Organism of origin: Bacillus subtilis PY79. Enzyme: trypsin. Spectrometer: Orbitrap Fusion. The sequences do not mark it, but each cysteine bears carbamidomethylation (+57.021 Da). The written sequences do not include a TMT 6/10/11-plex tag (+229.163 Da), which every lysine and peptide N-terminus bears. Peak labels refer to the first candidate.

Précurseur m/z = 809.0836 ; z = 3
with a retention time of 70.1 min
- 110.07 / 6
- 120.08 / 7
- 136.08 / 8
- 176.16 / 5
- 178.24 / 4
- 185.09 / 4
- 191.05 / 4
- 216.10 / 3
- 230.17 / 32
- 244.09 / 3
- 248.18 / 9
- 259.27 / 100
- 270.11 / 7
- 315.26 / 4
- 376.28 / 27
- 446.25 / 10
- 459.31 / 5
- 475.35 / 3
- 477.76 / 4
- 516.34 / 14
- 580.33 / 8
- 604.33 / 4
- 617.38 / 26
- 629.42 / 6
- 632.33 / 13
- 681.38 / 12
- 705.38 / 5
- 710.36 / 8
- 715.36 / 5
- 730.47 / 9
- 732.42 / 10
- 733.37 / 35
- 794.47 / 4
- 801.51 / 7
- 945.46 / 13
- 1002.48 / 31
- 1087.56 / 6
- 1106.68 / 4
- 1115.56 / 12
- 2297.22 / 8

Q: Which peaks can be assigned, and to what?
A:
376.28  y1
580.33  y3
681.38  y4
794.47  y5
446.25  b2
632.33  b3
733.37  b4
945.46  b6
1002.48  b7
1115.56  b8
459.31  y2-CH4SO
516.34  y3-CH4SO
617.38  y4-CH4SO
730.47  y5-CH4SO
801.51  y6-CH4SO
715.36  b4-H2O
604.33  a3
705.38  a4
1087.56  a8
270.11  PDG internal
230.17  cleaved tag

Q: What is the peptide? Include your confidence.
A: SEWTPDGITTNEAITGM(ox)K
ID confidence: firm

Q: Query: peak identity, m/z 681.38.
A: The identity of the m/z 681.38 peak is y4: the last 4 residues (TGMK), charge 1+.